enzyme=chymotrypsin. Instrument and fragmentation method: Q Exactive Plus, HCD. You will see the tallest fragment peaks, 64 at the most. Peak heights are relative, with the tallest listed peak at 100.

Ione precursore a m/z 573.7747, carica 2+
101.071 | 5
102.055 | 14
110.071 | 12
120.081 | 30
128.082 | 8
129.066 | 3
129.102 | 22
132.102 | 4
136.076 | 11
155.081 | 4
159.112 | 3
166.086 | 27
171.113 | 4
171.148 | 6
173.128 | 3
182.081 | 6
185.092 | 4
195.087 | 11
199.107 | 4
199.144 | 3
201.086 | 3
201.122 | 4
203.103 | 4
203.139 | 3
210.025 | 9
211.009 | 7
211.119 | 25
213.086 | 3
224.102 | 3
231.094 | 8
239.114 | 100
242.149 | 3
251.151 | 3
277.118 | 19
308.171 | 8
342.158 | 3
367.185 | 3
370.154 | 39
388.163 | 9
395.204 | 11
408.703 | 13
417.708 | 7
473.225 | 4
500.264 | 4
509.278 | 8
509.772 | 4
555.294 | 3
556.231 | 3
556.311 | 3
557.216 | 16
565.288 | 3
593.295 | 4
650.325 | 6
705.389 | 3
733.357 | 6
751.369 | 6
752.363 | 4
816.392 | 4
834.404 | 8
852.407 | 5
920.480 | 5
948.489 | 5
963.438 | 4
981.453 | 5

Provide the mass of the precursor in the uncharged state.
1145.535 Da, the result of (m/z minus 1.00728) times 2.

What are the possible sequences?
{"GHLSPTGTTEF": "99%"}

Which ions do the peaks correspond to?
mz,ion
102.055,immonium E
110.071,immonium H
120.081,immonium F
166.086,y1
195.087,b2
277.118,y2-H2O
308.171,b3
367.185,b8-H2O^2
395.204,b4
417.708,b9-H2O^2
650.325,b7
733.357,b8-H2O
751.369,b8
834.404,b9-H2O
981.453,b10

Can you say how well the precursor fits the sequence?
The error is -0.4 ppm, given a calculated m/z of 573.7749.